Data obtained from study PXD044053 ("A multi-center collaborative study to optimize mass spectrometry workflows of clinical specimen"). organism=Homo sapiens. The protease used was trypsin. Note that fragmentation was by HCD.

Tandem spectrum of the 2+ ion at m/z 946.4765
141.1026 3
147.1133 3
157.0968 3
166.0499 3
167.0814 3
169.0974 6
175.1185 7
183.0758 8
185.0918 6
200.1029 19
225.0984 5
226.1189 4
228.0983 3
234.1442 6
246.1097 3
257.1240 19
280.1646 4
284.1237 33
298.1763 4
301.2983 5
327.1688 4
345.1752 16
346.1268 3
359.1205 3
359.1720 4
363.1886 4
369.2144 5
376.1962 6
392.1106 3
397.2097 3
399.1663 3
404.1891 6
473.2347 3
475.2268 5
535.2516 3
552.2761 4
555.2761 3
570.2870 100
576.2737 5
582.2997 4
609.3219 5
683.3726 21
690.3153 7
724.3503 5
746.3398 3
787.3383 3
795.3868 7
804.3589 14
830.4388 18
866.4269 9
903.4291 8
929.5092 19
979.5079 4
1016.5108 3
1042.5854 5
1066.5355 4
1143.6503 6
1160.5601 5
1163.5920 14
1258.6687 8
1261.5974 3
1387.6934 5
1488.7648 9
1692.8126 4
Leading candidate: AQGFTEDTIVFLPQTD(-18.01)K (85%)
PTMs: dehydration on D16
Elemental formula: C86H130N20O28
Monoisotopic mass: 1890.9363 Da
Matched intensity: 55%
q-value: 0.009
Protein: Prostaglandin-H2 D-isomerase (PTGDS, P41222)
Taxon: Homo sapiens
Ion assignments: {"y1": 147.11, "y3": 345.18, "y4": 473.23, "y5": 570.29, "y6": 683.37, "y7": 830.44, "y8": 929.51, "y9": 1042.59, "y10": 1143.65, "y11": 1258.67, "y12": 1387.69, "y13": 1488.76, "b2": 200.10, "b3": 257.12, "b4": 404.19, "y2-H2O": 226.12, "y3-H2O": 327.17, "y5-H2O": 552.28, "b2-NH3": 183.08, "a4": 376.20, "internal TED": 346.13}